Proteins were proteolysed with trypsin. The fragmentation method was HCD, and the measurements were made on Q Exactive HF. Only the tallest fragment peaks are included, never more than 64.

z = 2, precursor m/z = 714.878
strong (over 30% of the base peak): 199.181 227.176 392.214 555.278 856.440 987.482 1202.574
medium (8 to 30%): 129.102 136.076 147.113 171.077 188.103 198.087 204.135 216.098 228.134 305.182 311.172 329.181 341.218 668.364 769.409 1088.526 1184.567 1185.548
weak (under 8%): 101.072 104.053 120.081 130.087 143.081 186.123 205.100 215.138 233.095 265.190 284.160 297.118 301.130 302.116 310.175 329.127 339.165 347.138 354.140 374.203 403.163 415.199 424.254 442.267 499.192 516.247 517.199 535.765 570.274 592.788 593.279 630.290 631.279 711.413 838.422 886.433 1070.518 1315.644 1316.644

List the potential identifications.
ILNTMSTIYSTGK
Confidence: confident, 99%
Next best: none found

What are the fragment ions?
imm M 104.053 | y1-H2O 129.102 | y1-NH3 130.087 | imm Y 136.076 | y1 147.113 | y2-H2O 186.123 | int NT-CO 188.103 | int NT-H2O 198.087 | a2 199.181 | y2 204.135 | int TM-CO 205.100 | int TI 215.138 | int NT 216.098 | b2 227.176 | int LN 228.134 | int TM 233.095 | y3 305.182 | int LNT-H2O 311.172 | int NTM-H2O 329.127 | int LNT 329.181 | b3 341.218 | int NTM 347.138 | y4-H2O 374.203 | y4 392.214 | b4-H2O 424.254 | b4 442.267 | y10-H2O++ 535.765 | y5 555.278 | y11-H2O++ 592.788 | y11-NH3++ 593.279 | y6 668.364 | y7 769.409 | y8 856.440 | y9 987.482 | y10-H2O 1070.518 | y10 1088.526 | y11-H2O 1184.567 | y11-NH3 1185.548 | y11 1202.574